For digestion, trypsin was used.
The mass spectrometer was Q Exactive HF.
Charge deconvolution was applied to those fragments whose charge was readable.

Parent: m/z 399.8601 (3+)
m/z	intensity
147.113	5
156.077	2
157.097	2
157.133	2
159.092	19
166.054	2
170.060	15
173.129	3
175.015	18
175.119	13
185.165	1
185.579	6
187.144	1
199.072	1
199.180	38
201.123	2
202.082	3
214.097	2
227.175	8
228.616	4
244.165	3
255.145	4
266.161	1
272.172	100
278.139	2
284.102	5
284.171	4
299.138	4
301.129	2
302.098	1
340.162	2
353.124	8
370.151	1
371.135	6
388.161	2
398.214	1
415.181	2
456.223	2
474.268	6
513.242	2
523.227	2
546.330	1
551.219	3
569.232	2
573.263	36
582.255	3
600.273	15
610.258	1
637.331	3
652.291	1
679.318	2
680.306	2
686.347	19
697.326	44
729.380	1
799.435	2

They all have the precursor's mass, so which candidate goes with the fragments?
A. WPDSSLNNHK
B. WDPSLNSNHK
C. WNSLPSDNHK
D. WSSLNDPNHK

WNSLPSDNHK, candidate C.

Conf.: 0.99
Labelled peaks: 697.326: y6; 159.092: Imm-W; 600.273: y5; 371.135: b3-NH3; 147.113: y1; 284.102: b2-NH3; 284.171: y2; 551.219: int PSDNH; 679.318: y6-H2O; 513.242: y4; 301.129: b2; 680.306: y6-NH3; 388.161: b3; 340.162: y6-H2O^2+; 266.161: y2-H2O; 370.151: b3-H2O; 398.214: y3